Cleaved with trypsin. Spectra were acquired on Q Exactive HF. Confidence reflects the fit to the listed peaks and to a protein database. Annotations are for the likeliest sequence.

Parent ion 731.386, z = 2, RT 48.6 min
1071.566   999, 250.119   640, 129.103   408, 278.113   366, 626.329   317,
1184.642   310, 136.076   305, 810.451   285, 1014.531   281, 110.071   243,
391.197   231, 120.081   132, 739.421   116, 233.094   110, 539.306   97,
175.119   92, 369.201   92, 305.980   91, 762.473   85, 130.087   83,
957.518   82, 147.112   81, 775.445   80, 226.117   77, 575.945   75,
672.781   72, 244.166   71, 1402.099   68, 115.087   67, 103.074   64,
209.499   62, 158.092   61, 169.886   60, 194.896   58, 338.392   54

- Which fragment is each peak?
  175.119 → y1 +R
369.201 → y3 +HG
539.306 → y5 +VA
626.329 → y6 +S
739.421 → y7 +L
810.451 → y8 +A
957.518 → y9 +F
1014.531 → y10 +G
1071.566 → y11 +G
1184.642 → y12 +L
278.113 → b2 +NY
391.197 → b3 +L
158.092 → y1-NH3
250.119 → a2
110.071 → imm(H)
120.081 → imm(F)
136.076 → imm(Y)

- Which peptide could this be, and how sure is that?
  NYLGGFALSVAHGR [almost certain]

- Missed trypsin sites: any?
  Missed cleavages: none.

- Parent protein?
  Tyrosine-protein kinase SYK (SYK, P43405), residues 46 to 59.

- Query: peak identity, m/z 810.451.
  Assignment for m/z 810.451: y8, i.e. the last 8 residues (ALSVAHGR), charge 1+.